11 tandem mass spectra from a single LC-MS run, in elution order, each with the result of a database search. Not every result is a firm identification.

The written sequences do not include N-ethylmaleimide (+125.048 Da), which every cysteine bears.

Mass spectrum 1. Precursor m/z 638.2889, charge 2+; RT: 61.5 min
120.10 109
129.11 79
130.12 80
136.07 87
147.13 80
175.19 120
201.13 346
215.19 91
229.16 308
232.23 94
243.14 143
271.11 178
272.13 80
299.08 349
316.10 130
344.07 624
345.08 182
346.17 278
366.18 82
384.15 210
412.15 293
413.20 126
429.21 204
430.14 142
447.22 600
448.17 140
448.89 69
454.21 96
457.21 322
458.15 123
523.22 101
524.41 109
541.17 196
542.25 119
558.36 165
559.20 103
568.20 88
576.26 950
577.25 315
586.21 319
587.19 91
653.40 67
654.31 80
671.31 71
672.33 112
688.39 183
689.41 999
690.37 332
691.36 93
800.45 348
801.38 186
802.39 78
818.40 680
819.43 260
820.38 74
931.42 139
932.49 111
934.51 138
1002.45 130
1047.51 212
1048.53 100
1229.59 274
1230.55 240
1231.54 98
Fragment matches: y_1 = 175.19; y_2 = 232.23; y_3 = 346.17; y_4 = 447.22; y_5 = 576.26; y_6 = 689.41; y_7 = 818.40; y_8 = 931.42; b_2 = 344.07; b_3 = 457.21; b_4 = 586.21; y_2-NH3 = 215.19; y_6-NH3 = 672.33; b_4-H2O = 568.20; a_1 = 201.13; a_2 = 316.10; a_3 or y_4-H2O = 429.21; y_4 iso1 = 448.17; b_3 iso1 = 458.15; y_5 iso1 = 577.25; b_4 iso1 = 587.19; y_6 iso1 = 690.37; y_7 iso1 = 819.43
Top candidate: CDLELETNGR via the M+1 peak, very high, 99%
Monoisotopic mass: 1273.5609 Da
Bond coverage: 8 of 9
Organism: Homo sapiens
Measured neutral mass: 1274.563 Da (M+1 peak)
Order not shown by the fragments: C1-D2

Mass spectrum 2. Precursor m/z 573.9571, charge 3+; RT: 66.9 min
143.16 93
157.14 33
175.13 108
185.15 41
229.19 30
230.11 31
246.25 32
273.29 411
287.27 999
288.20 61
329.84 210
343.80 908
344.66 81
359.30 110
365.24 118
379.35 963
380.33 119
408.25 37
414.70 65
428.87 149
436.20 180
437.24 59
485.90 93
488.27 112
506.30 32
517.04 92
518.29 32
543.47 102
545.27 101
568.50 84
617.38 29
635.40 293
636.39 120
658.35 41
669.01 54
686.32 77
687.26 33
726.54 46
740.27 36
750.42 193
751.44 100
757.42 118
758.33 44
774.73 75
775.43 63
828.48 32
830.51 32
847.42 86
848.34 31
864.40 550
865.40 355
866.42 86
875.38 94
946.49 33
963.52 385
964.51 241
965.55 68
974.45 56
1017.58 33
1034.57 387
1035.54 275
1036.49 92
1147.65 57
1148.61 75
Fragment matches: y_1 = 175.13; y_2 = 246.25; y_3 = 359.30; y_4 = 488.27; y_5 = 635.40; y_6 = 750.42; y_7 = 864.40; y_8 = 963.52; y_9 = 1034.57; y_10 = 1147.65; b_3 = 365.24; b_4 = 436.20; b_5++ = 287.27; b_6 = 686.32; b_6++ = 343.80; b_7 = 757.42; b_7++ = 379.35; b_8++ = 428.87; b_9++ = 485.90; b_10++ = 543.47; y_1-H2O = 157.14; y_2-NH3 = 229.19; y_7-NH3 = 847.42; y_8-NH3 = 946.49; y_9-NH3 = 1017.58; a_4 = 408.25; a_5 = 545.27; a_6 = 658.35; b_4 iso1 = 437.24; y_5 iso1 = 636.39; b_6 iso1 = 687.26; y_6 iso1 = 751.44; b_7 iso1 = 758.33; y_7-NH3 iso1 = 848.34; y_7 iso1 = 865.40; y_8 iso1 = 964.51; y_9 iso1 = 1035.54
Top candidate: RGEAHLAVNDFELAR with a sodium ion in place of a proton (+21.982 Da) (unlocalised), high, 90%
Organism: Homo sapiens
Measured neutral mass: 1718.849 Da

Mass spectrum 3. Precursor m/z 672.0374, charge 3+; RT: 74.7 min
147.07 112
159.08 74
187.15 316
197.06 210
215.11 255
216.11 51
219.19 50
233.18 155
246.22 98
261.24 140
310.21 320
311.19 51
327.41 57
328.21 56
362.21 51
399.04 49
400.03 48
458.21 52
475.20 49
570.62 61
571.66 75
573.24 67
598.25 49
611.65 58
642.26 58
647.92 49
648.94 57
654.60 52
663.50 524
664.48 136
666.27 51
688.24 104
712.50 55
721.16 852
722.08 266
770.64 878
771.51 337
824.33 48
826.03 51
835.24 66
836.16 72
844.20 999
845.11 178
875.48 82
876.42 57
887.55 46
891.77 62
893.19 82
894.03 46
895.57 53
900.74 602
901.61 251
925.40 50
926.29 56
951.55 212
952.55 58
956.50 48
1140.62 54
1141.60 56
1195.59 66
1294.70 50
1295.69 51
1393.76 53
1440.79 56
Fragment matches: y_1 = 147.07; y_2 = 246.22; y_8 = 887.55; y_10 = 1140.62; y_12++ = 663.50; y_13 = 1440.79; y_13++ = 721.16; y_14++ = 770.64; y_15++ = 844.20; y_16++ = 900.74; b_2 = 215.11; b_4 = 475.20; b_2-H2O = 197.06; b_3-H2O = 310.21; a_2 = 187.15; prec-H2O+++ = 666.27
Top candidate: LTLFVN[+0.9840]GQPRPLESSQVK, high, 90%
Monoisotopic mass: 2013.0895 Da
Bond coverage: 9 of 17
Measured neutral mass: 2013.090 Da
Order not shown by the fragments: L1-T2, G7-Q8, P9-R10, P11-Q16

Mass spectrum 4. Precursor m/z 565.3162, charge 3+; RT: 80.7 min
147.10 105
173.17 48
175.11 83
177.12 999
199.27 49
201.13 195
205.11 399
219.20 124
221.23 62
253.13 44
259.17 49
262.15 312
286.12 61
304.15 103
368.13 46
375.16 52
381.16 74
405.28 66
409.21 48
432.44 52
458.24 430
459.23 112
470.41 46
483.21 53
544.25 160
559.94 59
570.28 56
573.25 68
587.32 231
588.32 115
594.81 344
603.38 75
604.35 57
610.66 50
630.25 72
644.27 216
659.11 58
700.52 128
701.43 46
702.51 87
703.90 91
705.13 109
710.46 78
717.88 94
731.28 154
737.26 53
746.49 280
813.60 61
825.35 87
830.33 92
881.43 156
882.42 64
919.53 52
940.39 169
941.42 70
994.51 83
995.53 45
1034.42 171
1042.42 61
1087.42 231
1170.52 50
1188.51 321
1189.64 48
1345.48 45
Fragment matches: y_1 = 175.11; y_3++ = 173.17; y_5 = 587.32; y_6 = 700.52; y_7 = 813.60; y_9 = 1042.42; y_12++ = 705.13; y_12+++ = 470.41; b_2 = 286.12; b_7 = 881.43; b_8 = 994.51; b_3-H2O = 381.16; y_5 iso1 = 588.32; y_6 iso1 = 701.43; b_7 iso1 = 882.42; b_8 iso1 = 995.53
Top candidate: [+42.0106]-DQLRPTQLLQNVAR, very low, 35%
Measured neutral mass: 1692.927 Da

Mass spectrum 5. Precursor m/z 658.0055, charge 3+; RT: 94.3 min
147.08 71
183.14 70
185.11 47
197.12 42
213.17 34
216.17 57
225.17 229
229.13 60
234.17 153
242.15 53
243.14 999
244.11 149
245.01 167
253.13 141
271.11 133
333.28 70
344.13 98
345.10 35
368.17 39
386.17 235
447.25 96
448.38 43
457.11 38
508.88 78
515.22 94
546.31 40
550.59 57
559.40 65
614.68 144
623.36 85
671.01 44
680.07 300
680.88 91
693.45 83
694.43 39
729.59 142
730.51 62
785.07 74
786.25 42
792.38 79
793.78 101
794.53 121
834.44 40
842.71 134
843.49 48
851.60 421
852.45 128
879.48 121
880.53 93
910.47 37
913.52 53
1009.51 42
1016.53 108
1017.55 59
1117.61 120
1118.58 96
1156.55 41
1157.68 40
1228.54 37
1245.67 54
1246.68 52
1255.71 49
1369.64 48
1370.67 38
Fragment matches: y_1 = 147.08; y_2 = 234.17; y_3 = 333.28; y_4 = 447.25; y_5 = 546.31; y_6 = 693.45; y_7 = 792.38; y_8 = 879.48; y_9 = 1016.53; y_9++ = 508.88; y_10 = 1117.61; y_10++ = 559.40; y_11 = 1245.67; y_11++ = 623.36; y_12++ = 680.07; y_13++ = 729.59; y_14++ = 793.78; y_15++ = 851.60; b_2 = 271.11; b_3 = 386.17; b_4 = 515.22; b_16++ = 913.52; y_2-H2O = 216.17; y_12-H2O++ = 671.01; y_14-H2O++ = 785.07; b_2-H2O = 253.13; b_3-H2O = 368.17; a_2 = 243.14; y_6 iso1 = 694.43; y_9 iso1 = 1017.55; y_10 iso1 = 1118.58; y_11 iso1 = 1246.68
Top candidate: [+42.0106]-DLDEVLQTHSVFVNVSK, high, 85%
Monoisotopic mass: 1970.9949 Da
Bond coverage: 15 of 16
Measured neutral mass: 1970.995 Da
Order not shown by the fragments: D1-L2

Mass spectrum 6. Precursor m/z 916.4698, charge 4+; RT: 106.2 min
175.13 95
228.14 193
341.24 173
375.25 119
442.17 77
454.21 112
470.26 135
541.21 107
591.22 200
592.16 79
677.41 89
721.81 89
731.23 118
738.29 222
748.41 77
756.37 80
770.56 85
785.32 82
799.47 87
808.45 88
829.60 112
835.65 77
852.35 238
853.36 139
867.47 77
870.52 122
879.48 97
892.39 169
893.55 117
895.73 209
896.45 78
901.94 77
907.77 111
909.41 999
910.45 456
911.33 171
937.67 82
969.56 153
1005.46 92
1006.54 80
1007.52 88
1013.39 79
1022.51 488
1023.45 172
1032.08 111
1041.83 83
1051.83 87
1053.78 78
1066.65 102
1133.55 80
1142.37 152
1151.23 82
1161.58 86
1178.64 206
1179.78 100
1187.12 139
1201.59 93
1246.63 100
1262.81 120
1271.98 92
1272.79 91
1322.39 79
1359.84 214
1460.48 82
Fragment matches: y_1 = 175.13; y_3 = 375.25; y_5 = 591.22; y_6 = 738.29; y_7 = 852.35; y_8 = 909.41; y_9 = 1022.51; y_11 = 1178.64; y_29+++ = 1041.83; b_2 = 228.14; b_3 = 341.24; b_4 = 470.26; b_5 = 541.21; b_11 = 1246.63; b_12 = 1359.84; b_21++ = 1151.23; b_24++ = 1271.98; y_8-NH3 = 892.39; y_9-NH3 = 1005.46; y_11-NH3 = 1161.58; b_8-H2O = 870.52; b_18-H2O++ = 1007.52; b_24-H2O++ = 1262.81; a_4 = 442.17; y_5 iso1 = 592.16; y_7 iso1 = 853.36; y_8-NH3 iso1 = 893.55; y_8 iso1 = 910.45; y_9 iso1 = 1023.45; y_11 iso1 = 1179.78
Top candidate: [+42.0106]-ANLEAFTVDKDITLTNDKPATAIGVIGNFTDAER, high, 85%
Monoisotopic mass: 3661.8475 Da
Bond coverage: 16 of 33
Organism: Homo sapiens
Measured neutral mass: 3661.850 Da
Order not shown by the fragments: A1-N2, F6-D11, T13-T21, A22-I23, T30-D31, A32-E33

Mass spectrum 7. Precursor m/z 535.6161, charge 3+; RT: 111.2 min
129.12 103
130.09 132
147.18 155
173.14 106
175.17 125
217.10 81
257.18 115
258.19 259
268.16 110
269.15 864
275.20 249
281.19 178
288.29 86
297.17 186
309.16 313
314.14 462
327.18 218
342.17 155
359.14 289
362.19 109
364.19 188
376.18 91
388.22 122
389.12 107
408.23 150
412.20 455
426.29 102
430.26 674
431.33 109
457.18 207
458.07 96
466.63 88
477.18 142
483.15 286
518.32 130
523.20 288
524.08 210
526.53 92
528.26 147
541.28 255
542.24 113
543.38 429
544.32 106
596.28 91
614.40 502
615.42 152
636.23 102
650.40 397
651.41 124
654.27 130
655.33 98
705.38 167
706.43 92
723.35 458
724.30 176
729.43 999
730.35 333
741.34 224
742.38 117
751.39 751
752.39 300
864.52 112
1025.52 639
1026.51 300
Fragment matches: y_1 = 147.18; y_2 = 275.20; y_3 = 388.22; y_4++ = 268.16; y_5 = 650.40; y_6 = 751.39; y_6++ = 376.18; y_7 = 864.52; b_2 = 327.18; b_3 = 426.29; b_4 = 541.28; b_5 = 654.27; b_6 = 741.34; y_1-H2O = 129.12; y_1-NH3 = 130.09; y_2-H2O = 257.18; y_2-NH3 = 258.19; y_4-NH3 = 518.32; b_2-H2O = 309.16; b_3-H2O = 408.23; b_4-H2O = 523.20; b_6-H2O = 723.35; b_6-H2O++ = 362.19; b_4 iso1 = 542.24; y_5 iso1 = 651.41; b_6-H2O iso1 = 724.30; b_6 iso1 = 742.38; y_6 iso1 = 752.39
Top candidate: [+42.0106]-FHVDISLTDFIQK, moderate, 80%
Measured neutral mass: 1603.826 Da

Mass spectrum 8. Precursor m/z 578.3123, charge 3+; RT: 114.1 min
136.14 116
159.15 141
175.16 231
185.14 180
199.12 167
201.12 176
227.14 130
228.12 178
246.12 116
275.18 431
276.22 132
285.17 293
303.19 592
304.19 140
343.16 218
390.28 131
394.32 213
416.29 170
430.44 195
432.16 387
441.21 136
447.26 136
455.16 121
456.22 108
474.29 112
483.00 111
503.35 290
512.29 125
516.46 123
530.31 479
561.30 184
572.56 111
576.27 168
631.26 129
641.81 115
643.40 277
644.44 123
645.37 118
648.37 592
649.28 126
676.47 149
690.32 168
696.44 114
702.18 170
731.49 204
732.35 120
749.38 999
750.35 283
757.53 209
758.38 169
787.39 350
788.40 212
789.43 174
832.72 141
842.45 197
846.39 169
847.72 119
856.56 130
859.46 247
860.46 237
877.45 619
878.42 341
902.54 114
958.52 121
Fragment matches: y_1 = 175.16; y_4 = 432.16; y_5 = 561.30; y_6 = 648.37; y_7 = 749.38; y_8 = 877.45; b_2 = 303.19; b_3 = 416.29; b_5 = 530.31; b_6 = 643.40; b_7 = 757.53; b_8 = 856.56; b_2-H2O = 285.17; b_5-H2O = 512.29; a_2 = 275.18; prec-H2O+++ = 572.56; b_6 iso1 = 644.44; y_6 iso1 = 649.28; y_7 iso1 = 750.35; y_8 iso1 = 878.42
Top candidate: [+42.0106]-LFIGGLNVQTSESGLR, high, 85%
Monoisotopic mass: 1731.9155 Da
Bond coverage: 11 of 15
Measured neutral mass: 1731.915 Da
Order not shown by the fragments: L1-F2, S13-L15

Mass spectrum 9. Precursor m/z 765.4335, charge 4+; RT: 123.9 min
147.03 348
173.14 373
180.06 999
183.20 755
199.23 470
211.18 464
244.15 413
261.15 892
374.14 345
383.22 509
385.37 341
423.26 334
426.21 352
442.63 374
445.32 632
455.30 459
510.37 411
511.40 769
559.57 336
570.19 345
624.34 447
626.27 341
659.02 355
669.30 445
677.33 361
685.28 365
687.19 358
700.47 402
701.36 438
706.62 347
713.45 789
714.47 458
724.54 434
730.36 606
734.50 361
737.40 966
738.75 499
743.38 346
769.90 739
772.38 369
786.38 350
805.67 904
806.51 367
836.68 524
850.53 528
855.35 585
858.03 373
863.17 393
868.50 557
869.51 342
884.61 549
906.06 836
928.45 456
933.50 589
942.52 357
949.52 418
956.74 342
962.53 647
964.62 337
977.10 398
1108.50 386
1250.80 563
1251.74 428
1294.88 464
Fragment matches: y_1 = 147.03; y_3 = 374.14; y_4 = 511.40; y_5 = 624.34; y_6 = 737.40; y_7 = 836.68; y_8 = 964.62; y_10 = 1108.50; y_15++ = 805.67; y_16++ = 855.35; y_18++ = 962.53; b_9 = 868.50; b_13 = 1250.80; b_9 iso1 = 869.51; b_13 iso1 = 1251.74
Top candidate: VGVTALQQAPAVDVVAIGLM[+15.9949]SGQVIIHNIK via the M+1 peak, high, 95%
Monoisotopic mass: 3056.7056 Da
Bond coverage: 13 of 29
Organism: Homo sapiens
Measured neutral mass: 3057.705 Da (M+1 peak)
Order not shown by the fragments: V1-A9, P10-V12, A16-M20, S21-G22, N28-I29

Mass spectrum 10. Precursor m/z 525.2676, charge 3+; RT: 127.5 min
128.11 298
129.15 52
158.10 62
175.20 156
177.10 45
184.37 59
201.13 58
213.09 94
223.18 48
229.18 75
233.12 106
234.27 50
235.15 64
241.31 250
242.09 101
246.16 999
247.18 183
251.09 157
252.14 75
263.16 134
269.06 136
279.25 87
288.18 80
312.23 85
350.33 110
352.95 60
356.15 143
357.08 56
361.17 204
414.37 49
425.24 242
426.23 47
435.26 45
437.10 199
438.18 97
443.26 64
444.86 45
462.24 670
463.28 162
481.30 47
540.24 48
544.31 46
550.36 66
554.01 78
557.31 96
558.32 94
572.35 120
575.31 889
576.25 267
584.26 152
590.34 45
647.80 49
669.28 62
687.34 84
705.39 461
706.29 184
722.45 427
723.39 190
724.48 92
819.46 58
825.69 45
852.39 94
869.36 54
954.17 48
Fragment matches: y_1 = 175.20; y_2 = 246.16; y_3 = 361.17; y_4 = 462.24; y_5 = 575.31; y_5++ = 288.18; y_6 = 722.45; y_7 = 869.36; y_7++ = 435.26; b_2 = 269.06; b_3 = 356.15; b_4 = 443.26; b_5 = 590.34; b_6 = 705.39; b_7 = 852.39; y_1-NH3 = 158.10; y_2-NH3 = 229.18; b_2-H2O = 251.09; b_4-H2O = 425.24; b_5-H2O = 572.35; b_6-H2O = 687.34; a_1 = 128.11; b_4-H2O iso1 = 426.23; y_4 iso1 = 463.28; y_5 iso1 = 576.25; b_6 iso1 = 706.29; y_6 iso1 = 723.39
Top candidate: [+42.0106]-LLSSFDFFLTDAR, high, 85%
Monoisotopic mass: 1572.7824 Da
Bond coverage: 11 of 12
Organism: Homo sapiens
Measured neutral mass: 1572.781 Da
Order not shown by the fragments: L1-L2

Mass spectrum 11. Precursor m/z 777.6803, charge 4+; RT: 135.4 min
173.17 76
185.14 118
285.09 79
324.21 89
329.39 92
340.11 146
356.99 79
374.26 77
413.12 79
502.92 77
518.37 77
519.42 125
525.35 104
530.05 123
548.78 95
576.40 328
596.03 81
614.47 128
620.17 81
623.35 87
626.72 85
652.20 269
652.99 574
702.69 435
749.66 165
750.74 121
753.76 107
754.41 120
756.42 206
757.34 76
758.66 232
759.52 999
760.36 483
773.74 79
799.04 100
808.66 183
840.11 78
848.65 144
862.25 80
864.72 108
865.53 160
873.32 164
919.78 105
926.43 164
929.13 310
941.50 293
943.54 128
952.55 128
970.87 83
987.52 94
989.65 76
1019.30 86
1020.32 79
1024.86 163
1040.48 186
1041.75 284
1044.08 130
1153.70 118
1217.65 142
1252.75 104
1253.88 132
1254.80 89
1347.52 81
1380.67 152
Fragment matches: none
Top candidate: none found
Measured neutral mass: 3106.692 Da

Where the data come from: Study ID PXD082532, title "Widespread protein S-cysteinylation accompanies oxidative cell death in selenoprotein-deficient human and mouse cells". Organisms in this study: Homo sapiens and Mus musculus. Recorded for this sample: extract: in-gel tryptic digest. The digest was prepared with trypsin. Acquisition details: instrument Orbitrap Fusion Lumos, fragmentation HCD. Low-resolution MS/MS; allow 0.5 m/z on fragment masses.